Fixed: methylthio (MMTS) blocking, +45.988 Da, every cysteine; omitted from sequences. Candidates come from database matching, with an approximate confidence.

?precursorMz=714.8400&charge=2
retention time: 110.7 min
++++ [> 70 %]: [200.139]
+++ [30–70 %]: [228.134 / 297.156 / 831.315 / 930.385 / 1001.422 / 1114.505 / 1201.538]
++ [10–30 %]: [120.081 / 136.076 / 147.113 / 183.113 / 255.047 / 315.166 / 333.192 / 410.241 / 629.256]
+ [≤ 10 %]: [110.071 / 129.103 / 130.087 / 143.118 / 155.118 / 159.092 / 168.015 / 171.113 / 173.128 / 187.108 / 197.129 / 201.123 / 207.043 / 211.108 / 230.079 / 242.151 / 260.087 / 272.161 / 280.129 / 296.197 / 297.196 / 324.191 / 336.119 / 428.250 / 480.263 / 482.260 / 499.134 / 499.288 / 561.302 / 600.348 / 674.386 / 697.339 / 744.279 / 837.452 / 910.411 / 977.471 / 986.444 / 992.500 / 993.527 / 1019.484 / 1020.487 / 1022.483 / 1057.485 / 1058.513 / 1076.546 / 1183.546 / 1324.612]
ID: NLSLAVSDCFWK
Estimated confidence: 99%
Modified residues: only the fixed ones; Elemental formula: C64H97N15O18S2; Calculated mass: 1427.6577 Da; Error: +5.4 ppm; Bonds covered: 10 of 11; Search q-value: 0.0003; From protein: Dynamin-like GTPase OPA1, mitochondrial (Opa1, Q2TA68); Protein positions: 543-554; Taxon: Rattus norvegicus; Stretches of unproven order: N1-L2
Peak annotations:
120.081 Imm-F
129.103 y_1-H2O
130.087 y_1-NH3
143.118 int AV-CO
147.113 y_1
159.092 Imm-W
171.113 int AV
173.128 int LS-CO
183.113 int LS-H2O
187.108 int VS
200.139 a_2
201.123 int LS
211.108 b_2-NH3
228.134 b_2
272.161 int SLA
297.156 b_3-H2O
315.166 b_3
333.192 y_2
410.241 b_4-H2O
428.250 b_4
480.263 y_3
482.260 b_5-NH3
499.134 int SDCF
499.288 b_5
629.256 y_4
744.279 y_5
831.315 y_6
930.385 y_7
1001.422 y_8
1114.505 y_9
1201.538 y_10

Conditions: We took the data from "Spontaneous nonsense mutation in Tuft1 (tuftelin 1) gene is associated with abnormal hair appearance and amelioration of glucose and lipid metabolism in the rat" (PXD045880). Sample: Rattus norvegicus. Experimental condition: strain: BXH6 recombinant inbred; material: liver; genotype: wild type. Digestion protease: trypsin. The peptide ions were fragmented by HCD; the mass spectrometer was Orbitrap Exploris 480.